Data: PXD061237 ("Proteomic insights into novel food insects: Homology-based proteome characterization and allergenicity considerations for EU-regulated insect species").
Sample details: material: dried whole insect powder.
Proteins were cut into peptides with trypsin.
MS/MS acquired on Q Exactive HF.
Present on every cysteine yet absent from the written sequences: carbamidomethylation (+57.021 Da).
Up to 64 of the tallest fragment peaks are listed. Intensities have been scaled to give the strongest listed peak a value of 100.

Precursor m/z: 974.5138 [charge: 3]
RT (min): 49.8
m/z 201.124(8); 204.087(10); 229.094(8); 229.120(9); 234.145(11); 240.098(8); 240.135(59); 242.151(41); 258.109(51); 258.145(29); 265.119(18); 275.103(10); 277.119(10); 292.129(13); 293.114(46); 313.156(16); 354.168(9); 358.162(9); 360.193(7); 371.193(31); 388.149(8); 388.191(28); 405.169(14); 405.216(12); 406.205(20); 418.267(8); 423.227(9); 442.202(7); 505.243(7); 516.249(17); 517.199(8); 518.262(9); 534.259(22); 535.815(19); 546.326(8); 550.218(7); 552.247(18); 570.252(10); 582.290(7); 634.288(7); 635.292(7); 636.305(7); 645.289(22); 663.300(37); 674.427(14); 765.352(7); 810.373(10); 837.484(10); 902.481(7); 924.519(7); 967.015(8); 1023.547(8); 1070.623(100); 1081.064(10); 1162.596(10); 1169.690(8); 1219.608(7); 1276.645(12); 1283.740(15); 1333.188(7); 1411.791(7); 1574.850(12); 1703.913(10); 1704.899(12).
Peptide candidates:
1. ASVLNNYDLEVEYQNVPEAVKQALSK: 0.90
Modifications: none
Molecular formula: C129H205N33O44
Calculated mass: 2920.4818 Da
Mass error: +12.9 ppm
Matched intensity: 33%
Cleavages seen: 11 of 25
Measured neutral mass: 2920.520 Da
Residues whose order the peaks leave open: A1-V3, L4-V11, P17-V20, A23-L24, S25-K26
Fragment annotation: y10 1070.623; b3-H2O 240.135; b3 258.145; y10++ 535.815; y12 1283.740; y6 674.427; y14 1574.850; y2 234.145; y15 1703.913; int. DLE 358.162; y4 418.267; y4-NH3++ 201.124; y11 1169.690; y5 546.326; b6-NH3 582.290; y13 1411.791; int. LNNY 505.243